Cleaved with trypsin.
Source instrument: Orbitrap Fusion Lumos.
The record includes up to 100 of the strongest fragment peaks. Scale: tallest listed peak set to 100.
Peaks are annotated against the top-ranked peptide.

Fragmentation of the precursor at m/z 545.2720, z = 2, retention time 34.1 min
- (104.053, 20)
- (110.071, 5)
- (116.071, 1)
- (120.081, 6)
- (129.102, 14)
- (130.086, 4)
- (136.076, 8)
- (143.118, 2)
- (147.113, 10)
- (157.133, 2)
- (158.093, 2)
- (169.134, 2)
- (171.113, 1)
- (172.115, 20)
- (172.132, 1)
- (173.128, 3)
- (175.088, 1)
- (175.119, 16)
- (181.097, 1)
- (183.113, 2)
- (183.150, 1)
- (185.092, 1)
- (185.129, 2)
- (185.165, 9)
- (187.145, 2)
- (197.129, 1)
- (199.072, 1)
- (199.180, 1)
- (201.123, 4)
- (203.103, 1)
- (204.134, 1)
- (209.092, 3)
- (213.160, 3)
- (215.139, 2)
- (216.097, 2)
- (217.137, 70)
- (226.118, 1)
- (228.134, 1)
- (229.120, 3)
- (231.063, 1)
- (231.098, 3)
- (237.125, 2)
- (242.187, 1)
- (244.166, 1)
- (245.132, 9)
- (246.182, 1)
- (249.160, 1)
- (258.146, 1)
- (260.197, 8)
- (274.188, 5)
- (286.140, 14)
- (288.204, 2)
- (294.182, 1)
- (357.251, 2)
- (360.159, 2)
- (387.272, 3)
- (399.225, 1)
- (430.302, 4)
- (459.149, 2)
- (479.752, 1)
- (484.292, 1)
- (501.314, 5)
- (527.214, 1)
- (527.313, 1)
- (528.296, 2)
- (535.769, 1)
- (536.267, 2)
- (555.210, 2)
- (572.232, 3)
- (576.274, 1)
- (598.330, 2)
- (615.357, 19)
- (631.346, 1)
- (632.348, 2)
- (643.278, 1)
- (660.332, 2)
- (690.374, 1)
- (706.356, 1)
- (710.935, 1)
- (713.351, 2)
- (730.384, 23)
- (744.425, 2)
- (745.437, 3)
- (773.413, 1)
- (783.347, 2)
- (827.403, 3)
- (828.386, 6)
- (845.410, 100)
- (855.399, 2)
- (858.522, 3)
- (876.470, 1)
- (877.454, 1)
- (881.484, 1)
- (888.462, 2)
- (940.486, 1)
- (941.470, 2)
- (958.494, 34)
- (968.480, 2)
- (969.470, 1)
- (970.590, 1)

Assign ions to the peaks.
imm M 104.053
y1-NH3 158.093
y1 175.119
int. LV-CO 185.165
int. LD-CO 201.123
int. LV 213.160
a2 217.137
int. NL 228.134
int. LD 229.120
int. DD 231.063
b2 245.132
y2 274.188
b3 360.159
y3 387.272
int. DDNN 459.149
y8++ 479.752
y4-NH3 484.292
y4 501.314
p-H2O++ 536.267
y5-NH3 598.330
y5 615.357
y6-NH3 713.351
y6 730.384
y7-H2O 827.403
y7-NH3 828.386
y7 845.410
y8-H2O 940.486
y8-NH3 941.470
y8 958.494

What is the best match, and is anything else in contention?
MLDDNNLVR, high, 99%

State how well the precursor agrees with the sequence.
From the calculated m/z, 545.2715, an error of +0.9 ppm follows.

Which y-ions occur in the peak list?
y1, y2, y3, y4, y5, y6, y7 and y8.